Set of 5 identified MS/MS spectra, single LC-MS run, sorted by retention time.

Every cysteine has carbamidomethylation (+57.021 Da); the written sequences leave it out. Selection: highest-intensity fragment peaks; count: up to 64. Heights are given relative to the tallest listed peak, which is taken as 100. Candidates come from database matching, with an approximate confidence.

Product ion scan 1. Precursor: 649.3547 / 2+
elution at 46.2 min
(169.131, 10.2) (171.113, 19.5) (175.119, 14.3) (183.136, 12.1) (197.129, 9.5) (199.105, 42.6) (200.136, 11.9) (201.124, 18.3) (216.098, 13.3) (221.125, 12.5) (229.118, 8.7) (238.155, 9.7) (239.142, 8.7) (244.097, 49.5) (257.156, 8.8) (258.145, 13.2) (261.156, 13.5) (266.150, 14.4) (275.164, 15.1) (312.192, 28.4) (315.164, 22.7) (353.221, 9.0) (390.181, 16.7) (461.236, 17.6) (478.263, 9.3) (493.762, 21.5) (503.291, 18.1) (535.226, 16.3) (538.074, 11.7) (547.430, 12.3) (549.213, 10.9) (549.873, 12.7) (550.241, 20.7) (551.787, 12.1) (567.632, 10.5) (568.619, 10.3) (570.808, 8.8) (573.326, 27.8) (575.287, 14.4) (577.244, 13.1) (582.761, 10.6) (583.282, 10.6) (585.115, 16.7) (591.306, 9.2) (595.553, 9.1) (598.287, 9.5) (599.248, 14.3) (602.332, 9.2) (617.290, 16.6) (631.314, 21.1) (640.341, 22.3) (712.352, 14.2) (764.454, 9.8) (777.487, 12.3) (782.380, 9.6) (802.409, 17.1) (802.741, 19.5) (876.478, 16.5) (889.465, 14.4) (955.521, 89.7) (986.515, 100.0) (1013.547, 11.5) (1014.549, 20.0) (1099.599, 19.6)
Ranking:
1) TPLPSDLIADQK [very likely]
What each peak is:
(169.131, 10.2)(unknown) (171.113, 19.5)(a2) (175.119, 14.3)(unknown) (183.136, 12.1)(unknown) (197.129, 9.5)(unknown) (199.105, 42.6)(b2) (200.136, 11.9)(unknown) (201.124, 18.3)(unknown) (216.098, 13.3)(unknown) (221.125, 12.5)(unknown) (229.118, 8.7)(unknown) (238.155, 9.7)(unknown) (239.142, 8.7)(unknown) (244.097, 49.5)(unknown) (257.156, 8.8)(unknown) (258.145, 13.2)(y2-NH3) (261.156, 13.5)(unknown) (266.150, 14.4)(unknown) (275.164, 15.1)(unknown) (312.192, 28.4)(b3) (315.164, 22.7)(unknown) (353.221, 9.0)(unknown) (390.181, 16.7)(unknown) (461.236, 17.6)(y4) (478.263, 9.3)(b5-H2O) (493.762, 21.5)(y9++) (503.291, 18.1)(unknown) (535.226, 16.3)(unknown) (538.074, 11.7)(unknown) (547.430, 12.3)(unknown) (549.213, 10.9)(unknown) (549.873, 12.7)(unknown) (550.241, 20.7)(unknown) (551.787, 12.1)(unknown) (567.632, 10.5)(unknown) (568.619, 10.3)(unknown) (570.808, 8.8)(unknown) (573.326, 27.8)(unknown) (575.287, 14.4)(unknown) (577.244, 13.1)(unknown) (582.761, 10.6)(unknown) (583.282, 10.6)(unknown) (585.115, 16.7)(unknown) (591.306, 9.2)(unknown) (595.553, 9.1)(unknown) (598.287, 9.5)(unknown) (599.248, 14.3)(unknown) (602.332, 9.2)(unknown) (617.290, 16.6)(unknown) (631.314, 21.1)(unknown) (640.341, 22.3)(unknown) (712.352, 14.2)(unknown) (764.454, 9.8)(unknown) (777.487, 12.3)(unknown) (782.380, 9.6)(unknown) (802.409, 17.1)(unknown) (802.741, 19.5)(unknown) (876.478, 16.5)(unknown) (889.465, 14.4)(y8) (955.521, 89.7)(unknown) (986.515, 100.0)(y9) (1013.547, 11.5)(unknown) (1014.549, 20.0)(unknown) (1099.599, 19.6)(y10)

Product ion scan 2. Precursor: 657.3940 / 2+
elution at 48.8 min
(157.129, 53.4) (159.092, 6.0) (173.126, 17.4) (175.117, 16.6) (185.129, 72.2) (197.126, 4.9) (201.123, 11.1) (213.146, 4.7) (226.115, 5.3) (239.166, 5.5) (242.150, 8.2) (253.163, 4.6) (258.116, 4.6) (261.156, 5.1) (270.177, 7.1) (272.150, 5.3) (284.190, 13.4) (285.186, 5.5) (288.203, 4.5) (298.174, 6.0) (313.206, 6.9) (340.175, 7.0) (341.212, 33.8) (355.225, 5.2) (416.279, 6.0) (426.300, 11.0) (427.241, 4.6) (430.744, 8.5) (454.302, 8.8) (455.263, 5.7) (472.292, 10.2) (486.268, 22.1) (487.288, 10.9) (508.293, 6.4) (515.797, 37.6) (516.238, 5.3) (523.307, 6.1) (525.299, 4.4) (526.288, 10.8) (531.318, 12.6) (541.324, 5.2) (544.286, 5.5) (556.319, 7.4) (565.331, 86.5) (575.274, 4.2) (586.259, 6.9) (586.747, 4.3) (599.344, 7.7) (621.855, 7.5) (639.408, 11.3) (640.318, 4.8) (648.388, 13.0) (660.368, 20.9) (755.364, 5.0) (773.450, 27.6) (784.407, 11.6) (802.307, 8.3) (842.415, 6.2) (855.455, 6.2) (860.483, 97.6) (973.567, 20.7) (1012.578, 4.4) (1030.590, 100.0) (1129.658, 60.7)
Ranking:
1) AIVGLSLEDIKR [near certain]
What each peak is:
(157.129, 53.4)(unknown) (159.092, 6.0)(unknown) (173.126, 17.4)(unknown) (175.117, 16.6)(y1) (185.129, 72.2)(b2) (197.126, 4.9)(unknown) (201.123, 11.1)(int(LS)) (213.146, 4.7)(unknown) (226.115, 5.3)(unknown) (239.166, 5.5)(unknown) (242.150, 8.2)(unknown) (253.163, 4.6)(unknown) (258.116, 4.6)(unknown) (261.156, 5.1)(unknown) (270.177, 7.1)(unknown) (272.150, 5.3)(unknown) (284.190, 13.4)(unknown) (285.186, 5.5)(unknown) (288.203, 4.5)(unknown) (298.174, 6.0)(unknown) (313.206, 6.9)(unknown) (340.175, 7.0)(unknown) (341.212, 33.8)(unknown) (355.225, 5.2)(unknown) (416.279, 6.0)(unknown) (426.300, 11.0)(unknown) (427.241, 4.6)(unknown) (430.744, 8.5)(y7++) (454.302, 8.8)(b5) (455.263, 5.7)(unknown) (472.292, 10.2)(unknown) (486.268, 22.1)(unknown) (487.288, 10.9)(y8++) (508.293, 6.4)(unknown) (515.797, 37.6)(y9++) (516.238, 5.3)(unknown) (523.307, 6.1)(unknown) (525.299, 4.4)(unknown) (526.288, 10.8)(unknown) (531.318, 12.6)(y4) (541.324, 5.2)(unknown) (544.286, 5.5)(unknown) (556.319, 7.4)(y10-H2O++) (565.331, 86.5)(y10++) (575.274, 4.2)(unknown) (586.259, 6.9)(unknown) (586.747, 4.3)(unknown) (599.344, 7.7)(unknown) (621.855, 7.5)(unknown) (639.408, 11.3)(unknown) (640.318, 4.8)(unknown) (648.388, 13.0)(p-H2O++) (660.368, 20.9)(y5) (755.364, 5.0)(unknown) (773.450, 27.6)(y6) (784.407, 11.6)(unknown) (802.307, 8.3)(unknown) (842.415, 6.2)(unknown) (855.455, 6.2)(unknown) (860.483, 97.6)(y7) (973.567, 20.7)(y8) (1012.578, 4.4)(y9-H2O) (1030.590, 100.0)(y9) (1129.658, 60.7)(y10)

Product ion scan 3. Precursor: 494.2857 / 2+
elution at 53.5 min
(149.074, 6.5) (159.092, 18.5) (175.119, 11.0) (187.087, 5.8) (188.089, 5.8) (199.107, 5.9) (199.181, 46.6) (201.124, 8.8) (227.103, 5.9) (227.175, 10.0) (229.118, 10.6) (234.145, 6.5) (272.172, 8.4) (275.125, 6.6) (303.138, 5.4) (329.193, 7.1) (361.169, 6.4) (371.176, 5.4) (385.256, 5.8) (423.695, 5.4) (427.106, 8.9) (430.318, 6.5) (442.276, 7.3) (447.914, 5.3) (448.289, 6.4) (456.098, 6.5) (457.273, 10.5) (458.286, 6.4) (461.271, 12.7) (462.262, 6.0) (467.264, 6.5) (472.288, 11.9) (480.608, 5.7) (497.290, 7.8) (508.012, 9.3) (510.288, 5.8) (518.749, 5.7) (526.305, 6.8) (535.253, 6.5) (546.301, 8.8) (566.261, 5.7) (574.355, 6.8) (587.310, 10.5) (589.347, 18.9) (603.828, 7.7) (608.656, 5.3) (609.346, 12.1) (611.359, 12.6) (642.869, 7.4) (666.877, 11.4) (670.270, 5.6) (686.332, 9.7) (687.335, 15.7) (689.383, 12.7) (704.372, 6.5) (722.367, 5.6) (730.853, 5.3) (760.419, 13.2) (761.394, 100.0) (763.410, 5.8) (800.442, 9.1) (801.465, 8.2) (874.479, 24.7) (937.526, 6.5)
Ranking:
1) ILGDFLGPR [near certain]
What each peak is:
(149.074, 6.5)(unknown) (159.092, 18.5)(unknown) (175.119, 11.0)(y1) (187.087, 5.8)(unknown) (188.089, 5.8)(unknown) (199.107, 5.9)(unknown) (199.181, 46.6)(a2) (201.124, 8.8)(unknown) (227.103, 5.9)(unknown) (227.175, 10.0)(b2) (229.118, 10.6)(unknown) (234.145, 6.5)(unknown) (272.172, 8.4)(y2) (275.125, 6.6)(unknown) (303.138, 5.4)(unknown) (329.193, 7.1)(y3) (361.169, 6.4)(unknown) (371.176, 5.4)(unknown) (385.256, 5.8)(unknown) (423.695, 5.4)(unknown) (427.106, 8.9)(unknown) (430.318, 6.5)(unknown) (442.276, 7.3)(y4) (447.914, 5.3)(unknown) (448.289, 6.4)(unknown) (456.098, 6.5)(unknown) (457.273, 10.5)(unknown) (458.286, 6.4)(unknown) (461.271, 12.7)(unknown) (462.262, 6.0)(unknown) (467.264, 6.5)(unknown) (472.288, 11.9)(unknown) (480.608, 5.7)(unknown) (497.290, 7.8)(unknown) (508.012, 9.3)(unknown) (510.288, 5.8)(unknown) (518.749, 5.7)(unknown) (526.305, 6.8)(unknown) (535.253, 6.5)(unknown) (546.301, 8.8)(unknown) (566.261, 5.7)(unknown) (574.355, 6.8)(unknown) (587.310, 10.5)(unknown) (589.347, 18.9)(y5) (603.828, 7.7)(unknown) (608.656, 5.3)(unknown) (609.346, 12.1)(unknown) (611.359, 12.6)(unknown) (642.869, 7.4)(unknown) (666.877, 11.4)(unknown) (670.270, 5.6)(unknown) (686.332, 9.7)(unknown) (687.335, 15.7)(unknown) (689.383, 12.7)(unknown) (704.372, 6.5)(y6) (722.367, 5.6)(unknown) (730.853, 5.3)(unknown) (760.419, 13.2)(unknown) (761.394, 100.0)(y7) (763.410, 5.8)(unknown) (800.442, 9.1)(unknown) (801.465, 8.2)(unknown) (874.479, 24.7)(y8) (937.526, 6.5)(unknown)

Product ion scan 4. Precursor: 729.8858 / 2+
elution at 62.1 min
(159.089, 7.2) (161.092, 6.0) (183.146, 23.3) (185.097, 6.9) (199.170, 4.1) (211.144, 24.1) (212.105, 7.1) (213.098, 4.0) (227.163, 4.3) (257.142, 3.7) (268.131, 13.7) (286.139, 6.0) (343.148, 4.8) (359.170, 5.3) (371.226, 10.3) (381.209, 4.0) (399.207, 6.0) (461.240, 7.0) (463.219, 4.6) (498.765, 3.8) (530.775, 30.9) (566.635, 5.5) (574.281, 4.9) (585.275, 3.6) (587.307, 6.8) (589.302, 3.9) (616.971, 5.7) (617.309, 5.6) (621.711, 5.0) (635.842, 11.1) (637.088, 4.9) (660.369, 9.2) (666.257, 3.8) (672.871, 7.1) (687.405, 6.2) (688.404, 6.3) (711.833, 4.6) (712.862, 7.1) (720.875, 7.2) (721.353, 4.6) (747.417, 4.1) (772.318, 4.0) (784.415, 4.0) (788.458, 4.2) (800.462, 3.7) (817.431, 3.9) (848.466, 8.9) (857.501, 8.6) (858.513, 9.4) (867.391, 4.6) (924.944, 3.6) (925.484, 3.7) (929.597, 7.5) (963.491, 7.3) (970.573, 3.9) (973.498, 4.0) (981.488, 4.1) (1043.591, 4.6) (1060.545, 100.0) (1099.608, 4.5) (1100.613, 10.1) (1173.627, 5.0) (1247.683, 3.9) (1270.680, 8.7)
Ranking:
1) TSPLPDTSALLMGR [very likely]
What each peak is:
(159.089, 7.2)(unknown) (161.092, 6.0)(a2) (183.146, 23.3)(unknown) (185.097, 6.9)(unknown) (199.170, 4.1)(unknown) (211.144, 24.1)(int(PL)) (212.105, 7.1)(unknown) (213.098, 4.0)(unknown) (227.163, 4.3)(unknown) (257.142, 3.7)(unknown) (268.131, 13.7)(b3-H2O) (286.139, 6.0)(b3) (343.148, 4.8)(unknown) (359.170, 5.3)(unknown) (371.226, 10.3)(unknown) (381.209, 4.0)(b4-H2O) (399.207, 6.0)(unknown) (461.240, 7.0)(unknown) (463.219, 4.6)(unknown) (498.765, 3.8)(unknown) (530.775, 30.9)(y10++) (566.635, 5.5)(unknown) (574.281, 4.9)(unknown) (585.275, 3.6)(unknown) (587.307, 6.8)(unknown) (589.302, 3.9)(unknown) (616.971, 5.7)(unknown) (617.309, 5.6)(unknown) (621.711, 5.0)(unknown) (635.842, 11.1)(y12++) (637.088, 4.9)(unknown) (660.369, 9.2)(unknown) (666.257, 3.8)(unknown) (672.871, 7.1)(unknown) (687.405, 6.2)(unknown) (688.404, 6.3)(unknown) (711.833, 4.6)(unknown) (712.862, 7.1)(unknown) (720.875, 7.2)(p-H2O++) (721.353, 4.6)(unknown) (747.417, 4.1)(y7) (772.318, 4.0)(unknown) (784.415, 4.0)(unknown) (788.458, 4.2)(unknown) (800.462, 3.7)(unknown) (817.431, 3.9)(unknown) (848.466, 8.9)(y8) (857.501, 8.6)(unknown) (858.513, 9.4)(unknown) (867.391, 4.6)(unknown) (924.944, 3.6)(unknown) (925.484, 3.7)(unknown) (929.597, 7.5)(unknown) (963.491, 7.3)(y9) (970.573, 3.9)(unknown) (973.498, 4.0)(unknown) (981.488, 4.1)(unknown) (1043.591, 4.6)(unknown) (1060.545, 100.0)(y10) (1099.608, 4.5)(unknown) (1100.613, 10.1)(unknown) (1173.627, 5.0)(y11) (1247.683, 3.9)(unknown) (1270.680, 8.7)(y12)

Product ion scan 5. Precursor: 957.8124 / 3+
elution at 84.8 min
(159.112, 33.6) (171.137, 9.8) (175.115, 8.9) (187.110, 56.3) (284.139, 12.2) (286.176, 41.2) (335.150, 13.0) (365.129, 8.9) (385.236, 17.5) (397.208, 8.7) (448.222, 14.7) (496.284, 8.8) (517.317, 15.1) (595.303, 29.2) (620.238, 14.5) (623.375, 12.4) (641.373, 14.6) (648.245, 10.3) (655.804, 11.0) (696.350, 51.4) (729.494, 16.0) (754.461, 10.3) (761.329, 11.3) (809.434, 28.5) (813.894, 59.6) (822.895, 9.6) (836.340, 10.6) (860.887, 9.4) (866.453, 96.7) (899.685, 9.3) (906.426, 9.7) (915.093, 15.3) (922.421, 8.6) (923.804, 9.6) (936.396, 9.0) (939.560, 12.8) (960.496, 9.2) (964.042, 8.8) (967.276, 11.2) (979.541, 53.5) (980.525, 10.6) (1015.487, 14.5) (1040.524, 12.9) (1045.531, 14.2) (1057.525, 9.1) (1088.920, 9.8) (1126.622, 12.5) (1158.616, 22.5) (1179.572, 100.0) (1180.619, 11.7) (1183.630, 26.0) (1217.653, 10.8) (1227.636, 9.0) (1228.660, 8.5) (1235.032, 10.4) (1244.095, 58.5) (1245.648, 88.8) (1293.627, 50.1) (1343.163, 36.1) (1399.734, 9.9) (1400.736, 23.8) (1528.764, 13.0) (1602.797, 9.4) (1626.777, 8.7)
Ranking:
1) SVVVEPYRDLSPGECGFLGLTFLCR [near certain]
What each peak is:
(159.112, 33.6)(a2) (171.137, 9.8)(unknown) (175.115, 8.9)(unknown) (187.110, 56.3)(b2) (284.139, 12.2)(unknown) (286.176, 41.2)(b3) (335.150, 13.0)(y2) (365.129, 8.9)(int(CGF)) (385.236, 17.5)(unknown) (397.208, 8.7)(unknown) (448.222, 14.7)(unknown) (496.284, 8.8)(unknown) (517.317, 15.1)(unknown) (595.303, 29.2)(y4) (620.238, 14.5)(unknown) (623.375, 12.4)(unknown) (641.373, 14.6)(unknown) (648.245, 10.3)(int(PGECGF)) (655.804, 11.0)(unknown) (696.350, 51.4)(y5) (729.494, 16.0)(unknown) (754.461, 10.3)(unknown) (761.329, 11.3)(unknown) (809.434, 28.5)(y6) (813.894, 59.6)(y14++) (822.895, 9.6)(unknown) (836.340, 10.6)(unknown) (860.887, 9.4)(unknown) (866.453, 96.7)(y7) (899.685, 9.3)(unknown) (906.426, 9.7)(unknown) (915.093, 15.3)(unknown) (922.421, 8.6)(unknown) (923.804, 9.6)(unknown) (936.396, 9.0)(unknown) (939.560, 12.8)(unknown) (960.496, 9.2)(unknown) (964.042, 8.8)(unknown) (967.276, 11.2)(unknown) (979.541, 53.5)(y8) (980.525, 10.6)(unknown) (1015.487, 14.5)(unknown) (1040.524, 12.9)(unknown) (1045.531, 14.2)(b9) (1057.525, 9.1)(unknown) (1088.920, 9.8)(unknown) (1126.622, 12.5)(unknown) (1158.616, 22.5)(b10) (1179.572, 100.0)(y20++) (1180.619, 11.7)(unknown) (1183.630, 26.0)(y10) (1217.653, 10.8)(a11) (1227.636, 9.0)(b11-H2O) (1228.660, 8.5)(unknown) (1235.032, 10.4)(unknown) (1244.095, 58.5)(y21++) (1245.648, 88.8)(b11) (1293.627, 50.1)(y22++) (1343.163, 36.1)(y23++) (1399.734, 9.9)(b13) (1400.736, 23.8)(unknown) (1528.764, 13.0)(b14) (1602.797, 9.4)(unknown) (1626.777, 8.7)(y14)

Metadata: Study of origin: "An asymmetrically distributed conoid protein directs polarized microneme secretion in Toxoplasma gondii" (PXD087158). The specimen is from Toxoplasma gondii ME49. Proximity-labelling proteomics in Toxoplasma gondii to map protein neighbourhoods of the inner conoid. CF5-TurboID samples were compared with cytosolic TurboID controls, and N- and C-terminal ICAT TurboID fusions were compared with matching controls, with two to three biological replicates each. The proteins were cleaved with trypsin.